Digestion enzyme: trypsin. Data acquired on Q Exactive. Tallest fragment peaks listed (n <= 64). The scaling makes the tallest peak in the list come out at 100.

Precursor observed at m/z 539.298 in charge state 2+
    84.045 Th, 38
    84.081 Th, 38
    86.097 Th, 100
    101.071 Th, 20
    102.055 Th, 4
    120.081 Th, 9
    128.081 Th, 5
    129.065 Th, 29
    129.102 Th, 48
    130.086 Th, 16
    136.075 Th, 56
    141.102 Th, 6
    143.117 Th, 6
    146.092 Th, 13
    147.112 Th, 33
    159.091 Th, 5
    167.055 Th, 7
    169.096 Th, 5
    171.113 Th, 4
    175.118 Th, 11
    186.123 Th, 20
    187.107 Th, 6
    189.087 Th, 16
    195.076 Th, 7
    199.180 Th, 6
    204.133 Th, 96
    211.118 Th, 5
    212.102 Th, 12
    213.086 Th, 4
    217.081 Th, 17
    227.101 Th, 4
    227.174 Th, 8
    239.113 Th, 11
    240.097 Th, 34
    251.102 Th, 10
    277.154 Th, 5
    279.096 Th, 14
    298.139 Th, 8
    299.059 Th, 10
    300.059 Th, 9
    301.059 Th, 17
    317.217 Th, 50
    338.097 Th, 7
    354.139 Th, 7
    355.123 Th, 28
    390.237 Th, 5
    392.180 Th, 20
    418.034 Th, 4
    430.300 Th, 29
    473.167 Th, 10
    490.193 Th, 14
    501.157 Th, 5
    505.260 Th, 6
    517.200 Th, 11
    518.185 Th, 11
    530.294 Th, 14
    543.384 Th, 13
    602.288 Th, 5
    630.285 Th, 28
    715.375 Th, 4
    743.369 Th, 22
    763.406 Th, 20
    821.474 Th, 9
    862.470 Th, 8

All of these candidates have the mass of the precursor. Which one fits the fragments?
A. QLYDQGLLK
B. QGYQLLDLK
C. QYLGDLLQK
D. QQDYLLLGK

D

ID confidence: very strong
Fragment matches: 86.097 imm L/I, 204.133 y2, 136.075 imm Y, 317.217 y3, 129.102 y1-H2O, 84.081 imm K-NH3, 84.045 imm Q-NH3, 240.097 b2-NH3, 147.112 y1, 430.300 y4, 630.285 b5-H2O, 355.123 b3-NH3, 743.369 b6-H2O, 186.123 y2-H2O, 101.071 a1, 392.180 internal-DYL, 130.086 y1-NH3, 279.096 internal-DY, 530.294 precursor-H2O++, 543.384 y5, 517.200 b4-H2O, 518.185 b4-NH3, 239.113 b2-H2O, 251.102 internal-DY-CO, 821.474 y7, 227.174 internal-LL, 354.139 b3-H2O, 505.260 internal-DYLL, 187.107 y2-NH3, 199.180 internal-LL-CO, 143.117 internal-LG-CO, 277.154 internal-YL, 390.237 internal-YLL, 171.113 internal-LG